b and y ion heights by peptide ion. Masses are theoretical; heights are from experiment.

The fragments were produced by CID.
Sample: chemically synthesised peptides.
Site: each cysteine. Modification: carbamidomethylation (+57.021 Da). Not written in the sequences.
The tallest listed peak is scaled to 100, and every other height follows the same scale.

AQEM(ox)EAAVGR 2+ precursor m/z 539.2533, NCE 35
175.119	3	y1
200.103	7	b2
232.140	100	y2
329.146	5	b3
331.209	68	y3
375.184	4	y7++
402.246	66	y4
439.705	64	y8++
473.283	50	y5
476.181	6	b4
503.735	20	y9++
602.326	51	y6
605.224	7	b5
676.261	7	b6
747.298	10	b7
749.361	54	y7
846.366	16	b8
878.404	89	y8
903.388	3	b9

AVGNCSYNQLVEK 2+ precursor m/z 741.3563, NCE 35
276.155	24	y2
342.177	12	b4
375.224	29	y3
488.308	28	y4
502.208	13	b5
570.771	35	y9++
589.240	4	b6
616.366	20	y5
627.793	22	y10++
656.304	87	y11++
705.838	23	y12++
730.409	48	y6
752.303	2	b7
866.346	5	b8
893.473	47	y7
980.505	100	y8
994.405	10	b9
1107.489	15	b10
1140.535	48	y9
1206.557	35	b11
1254.578	6	y10
1311.600	35	y11
1335.600	16	b12

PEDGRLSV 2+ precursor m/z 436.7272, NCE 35
205.118	2	y2
227.103	28	b2
278.130	1	b5++
334.672	3	b6++
342.130	13	b3
378.188	14	b7++
399.151	2	b4
531.325	19	y5
555.252	2	b5
646.352	100	y6
668.336	1	b6
755.368	2	b7
775.394	25	y7

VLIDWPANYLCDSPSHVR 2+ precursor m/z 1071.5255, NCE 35
326.244	2	b3
441.271	4	b4
498.278	2	y4
535.756	1	y9++
595.331	11	y5
627.350	6	b5
674.309	2	y11++
682.363	43	y6
709.828	1	y12++
724.403	3	b6
758.354	23	y13++
795.440	3	b7
797.390	12	y7
851.394	73	y14++
908.907	8	y15++
909.483	7	b8
934.935	2	b16++
957.421	24	y8
965.449	19	y16++
984.470	2	b17++
1021.991	5	y17++
1185.630	6	b10
1233.568	13	y10
1345.661	4	b11
1347.611	12	y11
1418.648	9	y12
1460.688	8	b12
1515.701	100	y13
1547.720	2	b13
1701.780	5	y14
1816.807	4	y15
1868.864	3	b16
1967.932	5	b17

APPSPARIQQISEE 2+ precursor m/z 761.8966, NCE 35
266.150	1	b3
277.103	3	y2
353.182	9	b4
364.135	17	y3
459.761	4	b9++
477.219	10	y4
501.764	2	y8++
521.272	3	b6
523.791	21	b10++
537.283	1	y9++
580.333	98	b11++
585.809	6	y10++
605.278	23	y5
623.849	34	b12++
629.325	2	y11++
677.852	77	y12++
688.370	100	b13++
726.378	92	y13++
733.336	14	y6
790.457	16	b8
846.420	2	y7
918.516	42	b9
1002.521	5	y8
1046.574	39	b10
1073.559	1	y9
1159.658	74	b11
1170.611	32	y10
1246.690	16	b12
1257.643	5	y11
1354.696	49	y12
1375.733	4	b13

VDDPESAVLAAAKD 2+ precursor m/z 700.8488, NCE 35
215.103	5	b2
262.140	19	y2
330.130	19	b3
333.177	24	y3
344.205	3	y7++
379.724	2	y8++
404.214	42	y4
423.240	2	y9++
427.182	5	b4
475.251	43	y5
487.761	2	y10++
536.288	66	y11++
556.225	16	b5
588.335	49	y6
593.801	28	y12++
634.330	100	b13++
643.257	43	b6
651.315	12	y13++
687.404	30	y7
714.294	22	b7
758.441	22	y8
813.362	48	b8
845.473	25	y9
926.447	42	b9
974.515	8	y10
997.484	41	b10
1068.521	47	b11
1071.568	69	y11
1139.558	37	b12
1186.595	31	y12
1301.622	7	y13

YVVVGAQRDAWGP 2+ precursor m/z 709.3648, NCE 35
263.139	16	b2
359.171	21	y3
362.207	21	b3
430.208	6	y4
461.276	12	b4
518.297	5	b5
528.765	14	y10++
530.283	7	b10++
545.235	5	y5
578.299	29	y11++
589.334	9	b6
623.322	69	b11++
627.833	2	y12++
651.833	82	b12++
701.337	29	y6
717.393	2	b7
829.395	17	y7
873.494	13	b8
900.432	14	y8
957.454	63	y9
988.521	8	b9
1056.522	29	y10
1059.558	71	b10
1155.591	7	y11
1245.637	100	b11
1302.659	23	b12